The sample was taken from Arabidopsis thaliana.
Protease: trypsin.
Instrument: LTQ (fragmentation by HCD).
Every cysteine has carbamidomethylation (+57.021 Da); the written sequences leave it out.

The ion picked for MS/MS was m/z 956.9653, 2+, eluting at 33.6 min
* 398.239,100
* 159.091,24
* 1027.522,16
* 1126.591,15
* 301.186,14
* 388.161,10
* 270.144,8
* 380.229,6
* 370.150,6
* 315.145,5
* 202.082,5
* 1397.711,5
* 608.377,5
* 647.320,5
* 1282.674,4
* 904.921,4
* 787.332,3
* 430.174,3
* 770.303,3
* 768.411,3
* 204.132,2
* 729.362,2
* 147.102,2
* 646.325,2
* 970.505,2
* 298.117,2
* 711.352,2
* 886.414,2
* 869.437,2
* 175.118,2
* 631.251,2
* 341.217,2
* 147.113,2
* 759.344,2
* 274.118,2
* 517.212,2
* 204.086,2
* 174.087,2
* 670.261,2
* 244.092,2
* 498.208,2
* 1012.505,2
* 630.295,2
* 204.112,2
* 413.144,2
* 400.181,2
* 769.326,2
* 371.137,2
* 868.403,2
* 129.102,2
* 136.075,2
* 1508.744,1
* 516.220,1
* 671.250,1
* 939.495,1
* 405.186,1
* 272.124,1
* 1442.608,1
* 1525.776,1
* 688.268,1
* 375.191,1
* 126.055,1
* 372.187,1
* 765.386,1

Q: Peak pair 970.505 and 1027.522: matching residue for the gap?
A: Gap: 57.017 | Match: glycine (G) | Residue mass: 57.021

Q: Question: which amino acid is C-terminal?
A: The residue is lysine (K).

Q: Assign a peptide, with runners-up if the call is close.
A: NSWQDGVVGTTCPIPPGK
P(correct): 99%

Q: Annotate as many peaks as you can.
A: 129.10: y1-H2O+ | 147.11: y1+ | 159.09: imm. W | 174.09: a2+ | 202.08: b2+ | 204.13: y2+ | 244.09: internal QD | 272.12: internal DGV | 274.12: internal SW | 301.19: y3+ | 315.15: internal WQ | 370.15: b3-H2O+ | 371.14: b3-NH3+ | 380.23: y4-H2O+ | 388.16: b3+ | 398.24: y4+ | 400.18: internal QDGV | 430.17: internal WQD | 498.21: b4-H2O+ | 516.22: b4+ | 608.38: y6+ | 631.25: b5+ | 670.26: b6-H2O+ | 688.27: b6+ | 759.34: a7+ | 768.41: y7+ | 769.33: b7-H2O+ | 770.30: b7-NH3+ | 787.33: b7+ | 868.40: b8-H2O+ | 886.41: b8+ | 970.51: y9+ | 1027.52: y10+ | 1126.59: y11+ | 1282.67: y13+ | 1397.71: y14+ | 1508.74: y15-NH3+ | 1525.78: y15+

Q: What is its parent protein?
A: At4g22010 (SKS4, O65449), residues 90 to 107 (shared; other genes: 1).

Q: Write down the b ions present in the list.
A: b2, b3, b4, b5, b6, b7 and b8.

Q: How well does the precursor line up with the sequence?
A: The error is +0.6 ppm relative to the theoretical m/z of 956.9647.